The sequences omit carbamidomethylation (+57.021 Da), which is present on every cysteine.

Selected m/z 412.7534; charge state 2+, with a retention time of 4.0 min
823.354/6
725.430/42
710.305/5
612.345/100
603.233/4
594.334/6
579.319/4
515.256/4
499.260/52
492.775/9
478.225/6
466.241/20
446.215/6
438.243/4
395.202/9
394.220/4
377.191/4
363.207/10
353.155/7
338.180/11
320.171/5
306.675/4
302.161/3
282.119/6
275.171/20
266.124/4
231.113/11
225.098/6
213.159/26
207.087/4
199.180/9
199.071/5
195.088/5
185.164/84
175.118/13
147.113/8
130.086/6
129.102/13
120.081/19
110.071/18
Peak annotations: y1 (147.113) | y3 (275.171) | y5 (499.260) | y6 (612.345) | y6(2+) (306.675) | y7 (725.430) | b2 (213.159) | y1-H2O (129.102) | y1-NH3 (130.086) | y4-H2O (394.220) | y4-NH3 (395.202) | y6-H2O (594.334) | a2 (185.164) | internal HG (195.088) | internal SH-H2O (207.087) | internal SH (225.098) | internal HGA (266.124) | internal SHG (282.119) | internal LSH-H2O (320.171) | internal LSH (338.180) | internal SHGA (353.155) | immonium H (110.071)
Proposed peptide: VLLSHGAK (confident)
Mods: none
Elemental formula: C37H65N11O10
Theoretical neutral mass: 823.4916 Da
Explained intensity: 75%
Backbone bonds with an ion: 5 of 7
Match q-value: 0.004
Measured neutral mass: 823.492 Da
Order not fixed by the main ion series: S4-H5, G6-A7

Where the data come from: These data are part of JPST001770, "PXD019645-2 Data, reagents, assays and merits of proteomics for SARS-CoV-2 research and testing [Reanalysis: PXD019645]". Enzymatic digestion was performed using trypsin. Instrument = Orbitrap Fusion Lumos.